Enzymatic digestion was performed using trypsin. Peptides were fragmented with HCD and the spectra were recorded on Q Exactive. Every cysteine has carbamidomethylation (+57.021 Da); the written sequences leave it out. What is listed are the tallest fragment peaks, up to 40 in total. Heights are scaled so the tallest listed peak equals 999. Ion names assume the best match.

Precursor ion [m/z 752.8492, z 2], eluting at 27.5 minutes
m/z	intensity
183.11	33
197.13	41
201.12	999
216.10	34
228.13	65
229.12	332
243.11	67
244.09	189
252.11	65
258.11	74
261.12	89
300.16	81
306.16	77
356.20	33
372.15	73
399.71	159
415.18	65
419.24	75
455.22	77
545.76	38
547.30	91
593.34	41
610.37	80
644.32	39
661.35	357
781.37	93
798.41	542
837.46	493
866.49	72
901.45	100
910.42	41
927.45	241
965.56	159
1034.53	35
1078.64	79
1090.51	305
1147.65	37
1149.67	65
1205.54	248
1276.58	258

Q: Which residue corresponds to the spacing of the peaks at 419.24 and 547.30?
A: Measured gap 128.06 versus residue mass 128.06: a match to glutamine (Q).

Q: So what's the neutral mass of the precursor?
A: 1503.684 Da, the result of (m/z minus 1.00728) times 2.

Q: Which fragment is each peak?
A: 201.12 (a2); 798.41 (y6); 661.35 (y5); 229.12 (b2); 1090.51 (y8); 1276.58 (y10); 1205.54 (y9); 927.45 (y7); 399.71 (y6 2+); 547.30 (y4); 300.16 (b3); 455.22 (y7-H2O 2+); 306.16 (y2); 419.24 (y3); 243.11 (internal NQ); 252.11 (internal HN); 415.18 (b4); 910.42 (y7-NH3); 644.32 (y5-NH3); 545.76 (y8 2+); 356.20 (internal NQL)

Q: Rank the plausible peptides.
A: DIADYEHNQLMR
How sure: secure

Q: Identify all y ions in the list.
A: y2, y3, y4, y5, y6, y7, y8, y9 and y10.

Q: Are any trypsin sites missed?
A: No missed cleavages.

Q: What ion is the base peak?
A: The ion a2 accounts for m/z 201.12: the first 2 residues (DI), charge 1+, minus CO.

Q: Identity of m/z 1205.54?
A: That peak, m/z 1205.54, is y9: the last 9 residues (DYEHNQLMR), charge 1+.